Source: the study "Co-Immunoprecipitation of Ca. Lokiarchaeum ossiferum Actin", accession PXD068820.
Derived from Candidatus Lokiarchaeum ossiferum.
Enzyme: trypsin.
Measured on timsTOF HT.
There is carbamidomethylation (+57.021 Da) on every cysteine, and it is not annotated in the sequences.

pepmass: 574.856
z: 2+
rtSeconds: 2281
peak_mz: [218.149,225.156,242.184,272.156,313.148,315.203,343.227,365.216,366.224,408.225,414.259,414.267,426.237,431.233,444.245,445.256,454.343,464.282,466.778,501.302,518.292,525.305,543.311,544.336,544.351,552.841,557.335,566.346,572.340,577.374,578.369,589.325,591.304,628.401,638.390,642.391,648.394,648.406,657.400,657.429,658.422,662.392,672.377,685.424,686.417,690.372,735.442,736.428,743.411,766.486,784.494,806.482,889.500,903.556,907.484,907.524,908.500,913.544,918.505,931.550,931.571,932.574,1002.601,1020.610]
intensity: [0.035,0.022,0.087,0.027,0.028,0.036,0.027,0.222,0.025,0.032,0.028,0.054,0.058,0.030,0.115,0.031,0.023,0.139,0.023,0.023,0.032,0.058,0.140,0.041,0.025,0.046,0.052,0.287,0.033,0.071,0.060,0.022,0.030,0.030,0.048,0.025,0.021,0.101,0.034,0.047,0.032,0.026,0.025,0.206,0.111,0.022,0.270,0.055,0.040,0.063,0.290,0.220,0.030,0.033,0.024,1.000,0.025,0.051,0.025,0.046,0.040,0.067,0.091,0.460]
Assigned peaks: [(907.524, "y9"), (1020.610, "y10"), (784.494, "b8"), (566.346, "prec-NH3²⁺"), (735.442, "y7"), (365.216, "y3"), (806.482, "y8"), (685.424, "b7"), (464.282, "y4"), (648.406, "y6"), (1002.601, "b10"), (242.184, "b2"), (577.374, "y5"), (766.486, "b8-H2O"), (414.267, "b4"), (913.544, "b9-H2O"), (657.429, "a7"), (931.571, "b9"), (218.149, "y2"), (572.340, "b6"), (445.256, "y9-H2O²⁺"), (889.500, "y9-H2O"), (343.227, "b3"), (501.302, "b5"), (225.156, "b2-NH3")]
Leading candidate: KLTASALVFAK - very high, 99%
Modifications: none | Elemental formula: C54H93N13O14 | Calculated monoisotopic mass: 1147.6965 Da | Cleavages seen: 10 of 10 | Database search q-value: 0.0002 | Observed mass: 1147.697 Da | Residues whose order the peaks leave open: none